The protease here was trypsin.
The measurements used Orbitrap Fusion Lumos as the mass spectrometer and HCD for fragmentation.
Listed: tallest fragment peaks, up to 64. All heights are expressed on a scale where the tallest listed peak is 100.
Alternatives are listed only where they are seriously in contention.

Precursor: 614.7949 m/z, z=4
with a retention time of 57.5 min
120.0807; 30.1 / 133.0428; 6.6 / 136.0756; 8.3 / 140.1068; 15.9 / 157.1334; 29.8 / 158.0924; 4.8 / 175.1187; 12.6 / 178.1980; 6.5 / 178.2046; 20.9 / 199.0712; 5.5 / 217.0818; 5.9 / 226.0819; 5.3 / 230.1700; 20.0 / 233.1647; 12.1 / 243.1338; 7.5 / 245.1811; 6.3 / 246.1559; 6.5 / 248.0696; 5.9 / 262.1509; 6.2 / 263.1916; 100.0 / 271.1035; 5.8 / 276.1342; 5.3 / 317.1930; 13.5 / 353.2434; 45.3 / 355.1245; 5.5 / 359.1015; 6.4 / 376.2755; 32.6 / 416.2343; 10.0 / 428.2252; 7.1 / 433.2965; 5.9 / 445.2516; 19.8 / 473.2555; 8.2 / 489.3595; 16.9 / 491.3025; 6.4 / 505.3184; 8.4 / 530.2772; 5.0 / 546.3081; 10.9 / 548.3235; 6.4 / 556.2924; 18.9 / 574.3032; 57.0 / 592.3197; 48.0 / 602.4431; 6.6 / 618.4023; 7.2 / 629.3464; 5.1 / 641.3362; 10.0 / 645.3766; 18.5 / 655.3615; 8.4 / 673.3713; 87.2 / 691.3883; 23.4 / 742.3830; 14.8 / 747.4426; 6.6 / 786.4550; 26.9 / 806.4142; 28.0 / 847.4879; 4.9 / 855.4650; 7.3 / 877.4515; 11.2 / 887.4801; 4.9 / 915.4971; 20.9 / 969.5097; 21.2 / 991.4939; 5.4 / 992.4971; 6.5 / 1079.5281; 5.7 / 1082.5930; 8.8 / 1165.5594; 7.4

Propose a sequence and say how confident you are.
(tmt)-ADGTVLEC(cam)SESSNADVFQAAR
Est. probability: 0.99
Other candidates: n/a

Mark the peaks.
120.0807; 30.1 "imm. F" / 133.0428; 6.6 "imm. C(cam)" / 136.0756; 8.3 "unassigned" / 140.1068; 15.9 "unassigned" / 157.1334; 29.8 "unassigned" / 158.0924; 4.8 "y1-NH3" / 175.1187; 12.6 "y1" / 178.1980; 6.5 "unassigned" / 178.2046; 20.9 "unassigned" / 199.0712; 5.5 "internal SE-H2O" / 217.0818; 5.9 "internal SE" / 226.0819; 5.3 "unassigned" / 230.1700; 20.0 "cleaved tag" / 233.1647; 12.1 "unassigned" / 243.1338; 7.5 "internal LE" / 245.1811; 6.3 "unassigned" / 246.1559; 6.5 "y2" / 248.0696; 5.9 "internal C(cam)S" / 262.1509; 6.2 "unassigned" / 263.1916; 100.0 "unassigned" / 271.1035; 5.8 "unassigned" / 276.1342; 5.3 "internal FQ" / 317.1930; 13.5 "y3" / 353.2434; 45.3 "unassigned" / 355.1245; 5.5 "unassigned" / 359.1015; 6.4 "unassigned" / 376.2755; 32.6 "unassigned" / 416.2343; 10.0 "b2" / 428.2252; 7.1 "y4-NH3" / 433.2965; 5.9 "unassigned" / 445.2516; 19.8 "y4" / 473.2555; 8.2 "b3" / 489.3595; 16.9 "unassigned" / 491.3025; 6.4 "unassigned" / 505.3184; 8.4 "unassigned" / 530.2772; 5.0 "unassigned" / 546.3081; 10.9 "a4" / 548.3235; 6.4 "unassigned" / 556.2924; 18.9 "b4-H2O" / 574.3032; 57.0 "b4" / 592.3197; 48.0 "y5" / 602.4431; 6.6 "unassigned" / 618.4023; 7.2 "unassigned" / 629.3464; 5.1 "unassigned" / 641.3362; 10.0 "unassigned" / 645.3766; 18.5 "a5" / 655.3615; 8.4 "b5-H2O" / 673.3713; 87.2 "b5" / 691.3883; 23.4 "y6" / 742.3830; 14.8 "unassigned" / 747.4426; 6.6 "unassigned" / 786.4550; 26.9 "b6" / 806.4142; 28.0 "y7" / 847.4879; 4.9 "unassigned" / 855.4650; 7.3 "unassigned" / 877.4515; 11.2 "y8" / 887.4801; 4.9 "unassigned" / 915.4971; 20.9 "b7" / 969.5097; 21.2 "unassigned" / 991.4939; 5.4 "y9" / 992.4971; 6.5 "y9 M+1" / 1079.5281; 5.7 "unassigned" / 1082.5930; 8.8 "unassigned" / 1165.5594; 7.4 "y11"

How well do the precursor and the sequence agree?
Computed m/z 614.7945, giving +0.7 ppm error.